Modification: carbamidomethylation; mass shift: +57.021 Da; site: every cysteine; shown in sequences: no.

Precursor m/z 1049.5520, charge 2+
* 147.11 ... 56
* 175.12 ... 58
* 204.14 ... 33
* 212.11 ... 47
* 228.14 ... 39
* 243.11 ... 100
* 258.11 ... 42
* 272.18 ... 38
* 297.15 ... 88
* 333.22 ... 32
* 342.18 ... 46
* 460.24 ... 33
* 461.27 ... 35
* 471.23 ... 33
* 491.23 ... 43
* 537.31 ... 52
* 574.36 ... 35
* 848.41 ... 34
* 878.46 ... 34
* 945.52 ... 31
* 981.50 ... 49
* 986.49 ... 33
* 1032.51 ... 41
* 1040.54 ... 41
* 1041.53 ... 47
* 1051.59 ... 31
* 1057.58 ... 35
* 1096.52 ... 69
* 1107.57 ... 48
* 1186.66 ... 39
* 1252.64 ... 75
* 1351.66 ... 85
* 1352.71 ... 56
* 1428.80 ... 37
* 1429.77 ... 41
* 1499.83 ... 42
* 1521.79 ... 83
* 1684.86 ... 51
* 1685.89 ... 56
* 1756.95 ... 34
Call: AGVSVYGIVK(fo)DSEDIYNLK
Certainty: 40%
Lower-ranked matches: none
Precursor neutral mass: 2097.089 Da
Marked peaks:
y1+	147.11
b3+	228.14
b4-H2O+	297.15
y4+	537.31
y8+	981.50
prec-H2O++	1040.54
y9+	1096.52
y10+	1252.64
y13+	1521.79
y14+	1684.86

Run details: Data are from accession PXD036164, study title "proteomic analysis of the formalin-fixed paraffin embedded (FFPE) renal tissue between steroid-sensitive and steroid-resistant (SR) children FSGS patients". This one is from Homo sapiens. Conditions of this sample: material: kidney biopsy, formalin-fixed paraffin-embedded; clinical group: focal segmental glomerulosclerosis (children). Protease: trypsin. Measured on Q Exactive HF (HCD).